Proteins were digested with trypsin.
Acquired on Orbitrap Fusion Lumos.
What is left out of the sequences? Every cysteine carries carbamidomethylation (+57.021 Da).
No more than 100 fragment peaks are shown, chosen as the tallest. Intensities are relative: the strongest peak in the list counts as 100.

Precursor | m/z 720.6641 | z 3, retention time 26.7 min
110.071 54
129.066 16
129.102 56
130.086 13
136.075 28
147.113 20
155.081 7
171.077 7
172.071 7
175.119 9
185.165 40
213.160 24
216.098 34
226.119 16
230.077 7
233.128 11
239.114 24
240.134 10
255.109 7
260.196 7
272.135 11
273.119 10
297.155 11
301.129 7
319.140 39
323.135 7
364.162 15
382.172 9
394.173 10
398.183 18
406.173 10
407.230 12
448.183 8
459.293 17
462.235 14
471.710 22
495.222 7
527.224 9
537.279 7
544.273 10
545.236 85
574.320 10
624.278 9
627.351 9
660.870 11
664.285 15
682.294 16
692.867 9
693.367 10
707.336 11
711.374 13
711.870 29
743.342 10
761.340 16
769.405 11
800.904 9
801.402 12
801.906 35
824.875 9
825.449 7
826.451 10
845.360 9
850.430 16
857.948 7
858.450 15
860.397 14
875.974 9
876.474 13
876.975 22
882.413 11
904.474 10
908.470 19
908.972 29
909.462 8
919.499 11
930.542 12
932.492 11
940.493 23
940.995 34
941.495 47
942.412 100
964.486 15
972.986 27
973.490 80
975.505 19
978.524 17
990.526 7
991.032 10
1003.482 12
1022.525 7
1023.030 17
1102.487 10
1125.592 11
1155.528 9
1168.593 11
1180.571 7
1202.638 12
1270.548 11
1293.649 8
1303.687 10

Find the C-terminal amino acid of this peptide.
Residue: tyrosine (Y).

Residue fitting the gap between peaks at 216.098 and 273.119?
Gap of 57.021 observed, consistent with residue mass 57.021 for glycine (G).

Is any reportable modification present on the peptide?
Negative.

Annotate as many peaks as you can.
319.140  y2+ +HY
448.183  y3+ +E
545.236  y4+ +P
682.294  y5+ +H
845.360  y6+ +Y
942.412  y7+ +P
471.710  y7++
1155.528  y9+ +NV
1270.548  y10+ +D
743.342  y12++ +SK
824.875  y13++ +Y
860.397  y14++ +A
216.098  b2+ +TN
273.119  b3+ +G
301.129  y2-H2O+
527.224  y4-H2O+
664.285  y5-H2O+
255.109  b3-H2O+
495.222  b6-NH3+
1102.487  b11-NH3+
226.119  int(GPA)
240.134  int(PAA)
297.155  int(GPAA)
364.162  int(HPE)
398.183  int(PYH)
624.278  int(PYHPE)
761.340  int(PYHPEH)
110.071  immonium H
136.075  immonium Y

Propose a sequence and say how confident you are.
TNGPAAYSKDNVPYHPEHY - 99%